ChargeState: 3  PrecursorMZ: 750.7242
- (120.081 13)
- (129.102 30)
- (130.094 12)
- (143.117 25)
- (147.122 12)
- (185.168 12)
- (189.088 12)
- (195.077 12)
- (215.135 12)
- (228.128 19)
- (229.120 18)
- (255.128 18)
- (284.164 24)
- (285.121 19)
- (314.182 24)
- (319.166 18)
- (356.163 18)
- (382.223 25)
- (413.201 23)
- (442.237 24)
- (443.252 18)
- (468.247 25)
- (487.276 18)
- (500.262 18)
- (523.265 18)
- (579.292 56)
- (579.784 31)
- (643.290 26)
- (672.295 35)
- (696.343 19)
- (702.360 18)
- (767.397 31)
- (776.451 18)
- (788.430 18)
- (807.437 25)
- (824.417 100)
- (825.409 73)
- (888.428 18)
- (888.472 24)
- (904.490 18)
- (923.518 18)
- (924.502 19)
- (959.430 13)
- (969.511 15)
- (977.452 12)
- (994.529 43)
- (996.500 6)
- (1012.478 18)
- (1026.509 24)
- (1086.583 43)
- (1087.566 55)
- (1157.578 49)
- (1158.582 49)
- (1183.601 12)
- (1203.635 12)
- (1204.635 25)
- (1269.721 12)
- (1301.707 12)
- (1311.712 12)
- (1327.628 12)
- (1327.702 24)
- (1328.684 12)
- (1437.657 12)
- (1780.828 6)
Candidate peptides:
1) STLLTRDPSDAVAVGAVESSFK	fairly high
Modifications: none
Molecular formula: C97H160N26O35
Theoretical neutral mass: 2249.1539 Da
Precursor error: -1.4 ppm
Precursor neutral mass: 2249.151 Da
Marked peaks:
- (120.081 13) (immonium F)
- (129.102 30) (y1-H2O)
- (130.094 12) (?)
- (143.117 25) (?)
- (147.122 12) (?)
- (185.168 12) (?)
- (189.088 12) (b2)
- (195.077 12) (?)
- (215.135 12) (?)
- (228.128 19) (?)
- (229.120 18) (?)
- (255.128 18) (?)
- (284.164 24) (b3-H2O)
- (285.121 19) (?)
- (314.182 24) (?)
- (319.166 18) (?)
- (356.163 18) (?)
- (382.223 25) (?)
- (413.201 23) (?)
- (442.237 24) (?)
- (443.252 18) (?)
- (468.247 25) (y4)
- (487.276 18) (?)
- (500.262 18) (?)
- (523.265 18) (?)
- (579.292 56) (b11++)
- (579.784 31) (?)
- (643.290 26) (?)
- (672.295 35) (?)
- (696.343 19) (y6)
- (702.360 18) (?)
- (767.397 31) (y7)
- (776.451 18) (?)
- (788.430 18) (?)
- (807.437 25) (?)
- (824.417 100) (y8)
- (825.409 73) (?)
- (888.428 18) (?)
- (888.472 24) (?)
- (904.490 18) (?)
- (923.518 18) (?)
- (924.502 19) (?)
- (959.430 13) (?)
- (969.511 15) (?)
- (977.452 12) (?)
- (994.529 43) (y10)
- (996.500 6) (?)
- (1012.478 18) (?)
- (1026.509 24) (?)
- (1086.583 43) (?)
- (1087.566 55) (?)
- (1157.578 49) (b11)
- (1158.582 49) (b11 13C)
- (1183.601 12) (?)
- (1203.635 12) (?)
- (1204.635 25) (?)
- (1269.721 12) (?)
- (1301.707 12) (?)
- (1311.712 12) (?)
- (1327.628 12) (?)
- (1327.702 24) (b13)
- (1328.684 12) (?)
- (1437.657 12) (?)
- (1780.828 6) (?)

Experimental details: In terms of species, the sample is from Cyprinus carpio. Conditions of this sample: material: skin mucus; treatment: non-exposed control; group: non-exposed control. Peptides were produced with trypsin as the protease. Instrument = TripleTOF 5600.